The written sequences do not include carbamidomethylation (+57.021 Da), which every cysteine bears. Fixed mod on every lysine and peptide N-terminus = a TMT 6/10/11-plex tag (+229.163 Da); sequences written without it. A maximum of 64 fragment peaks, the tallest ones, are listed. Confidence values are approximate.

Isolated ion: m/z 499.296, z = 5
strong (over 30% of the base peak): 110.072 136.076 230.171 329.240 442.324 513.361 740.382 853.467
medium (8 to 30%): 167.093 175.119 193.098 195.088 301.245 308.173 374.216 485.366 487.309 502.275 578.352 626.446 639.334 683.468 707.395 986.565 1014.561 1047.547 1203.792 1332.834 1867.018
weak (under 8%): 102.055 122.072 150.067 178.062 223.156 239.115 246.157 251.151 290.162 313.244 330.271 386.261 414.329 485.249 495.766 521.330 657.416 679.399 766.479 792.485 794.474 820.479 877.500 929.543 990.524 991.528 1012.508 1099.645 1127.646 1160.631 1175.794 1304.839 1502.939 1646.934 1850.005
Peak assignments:
175.119: y1 +R
246.157: y2 +A
374.216: y3 +Q
502.275: y4 +Q
639.334: y5 +H
740.382: y6 +T
853.467: y7 +L
990.524: y8 +H
495.766: y8 2+
1047.547: y9 +G
1160.631: y10 +L
1646.934: y12 +KE
1867.018: y14 +GY
329.240: b1 +V
442.324: b2 +L
513.361: b3 +A
626.446: b4 +L
683.468: b5 +G
1203.792: b7 +YK
1332.834: b8 +E
1502.939: b10 +LG
485.249: y4-NH3
1850.005: y14-NH3
301.245: a1
414.329: a2
485.366: a3
1175.794: a7
1304.839: a8
167.093: int GH-CO
195.088: int GH
223.156: int HL-CO
239.115: int TH
251.151: int HL
308.173: int LGH
487.309: int KE
521.330: int YK
578.352: int GYK
657.416: int KELG
707.395: int GYKE
102.055: E immonium
110.072: H immonium
136.076: Y immonium
230.171: cleaved tag
991.528: y8 isotope
Possible peptides: {"VLALGYKELGHLTHQQAR": "99%"}
Monoisotopic mass: 2491.4429 Da
Matched intensity: 87%
Protein's organism: Homo sapiens
Measured neutral mass: 2491.444 Da

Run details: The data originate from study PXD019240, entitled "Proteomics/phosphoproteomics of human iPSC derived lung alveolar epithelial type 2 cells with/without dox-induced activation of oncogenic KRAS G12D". Species of origin: Homo sapiens. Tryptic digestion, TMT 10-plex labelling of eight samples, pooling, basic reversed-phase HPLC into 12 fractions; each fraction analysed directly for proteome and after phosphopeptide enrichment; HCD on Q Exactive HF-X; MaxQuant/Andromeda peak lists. The sample: strain: iPSC line with NKX2-1 GFP and SFTPC tdTomato reporters; material: iPSC-derived alveolar epithelial type 2 cells; genotype: doxycycline-inducible KRAS G12D in AAVS1; extract: whole proteome; tmt mix: doxycycline vs vehicle. The sample was digested using trypsin. Analysis was carried out on Q Exactive HF-X. The software merged each recognised isotope cluster into one peak at charge 1.